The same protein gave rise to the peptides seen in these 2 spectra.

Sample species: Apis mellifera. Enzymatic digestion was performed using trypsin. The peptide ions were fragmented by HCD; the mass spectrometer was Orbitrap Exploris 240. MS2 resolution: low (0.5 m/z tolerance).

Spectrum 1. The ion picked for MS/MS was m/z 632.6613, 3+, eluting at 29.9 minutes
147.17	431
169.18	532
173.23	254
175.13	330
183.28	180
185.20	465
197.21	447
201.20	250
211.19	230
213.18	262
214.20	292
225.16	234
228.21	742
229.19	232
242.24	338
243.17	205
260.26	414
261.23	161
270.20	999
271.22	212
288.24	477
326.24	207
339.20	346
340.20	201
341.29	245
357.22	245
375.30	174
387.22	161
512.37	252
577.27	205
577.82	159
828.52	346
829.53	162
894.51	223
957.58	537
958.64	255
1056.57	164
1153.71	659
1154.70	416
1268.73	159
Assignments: b3-H2O+ (270.20), y10+ (1153.71), y8+ (957.58), b3+ (288.24), y1+ (147.17), y10+ 13C (1154.70), y2+ (260.26), y7+ (828.52), y2-H2O+ (242.24), b2+ (175.13), y8+ 13C (958.64), y4+ (512.37), y3-H2O+ (357.22), y10++ (577.27), y3+ (375.30), y9+ (1056.57), y7+ 13C (829.53), b4+ (387.22), y11+ (1268.73)
Possible peptides:
#1 SSIVQLDPVETNTHDLK	near certain

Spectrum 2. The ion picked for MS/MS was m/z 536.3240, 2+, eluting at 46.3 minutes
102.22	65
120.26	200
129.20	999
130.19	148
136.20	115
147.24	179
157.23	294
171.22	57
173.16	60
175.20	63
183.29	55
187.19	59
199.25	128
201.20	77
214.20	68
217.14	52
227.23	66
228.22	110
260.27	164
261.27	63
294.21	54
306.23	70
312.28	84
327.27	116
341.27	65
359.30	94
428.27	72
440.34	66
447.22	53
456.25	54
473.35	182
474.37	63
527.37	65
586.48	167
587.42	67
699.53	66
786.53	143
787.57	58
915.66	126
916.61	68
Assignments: a2+ (129.20), b2+ (157.23), y4+ (473.35), y1+ (147.24), y5+ (586.48), y2+ (260.27), y7+ (786.53), y8+ (915.66), y3+ (359.30), y8+ 13C (916.61), y5+ 13C (587.42), y6+ (699.53), y3-H2O+ (341.27), precursor-H2O++ (527.37), y4+ 13C (474.37), y7+ 13C (787.57)
Possible peptides:
#1 GVESLLNVLK	near certain

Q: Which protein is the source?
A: alpha-glucosidase (552381, A0A7M7RD50).

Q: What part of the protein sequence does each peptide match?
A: SSIVQLDPVETNTHDLK (161-177), GVESLLNVLK (178-187).

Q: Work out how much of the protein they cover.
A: 27/618 residues (4%).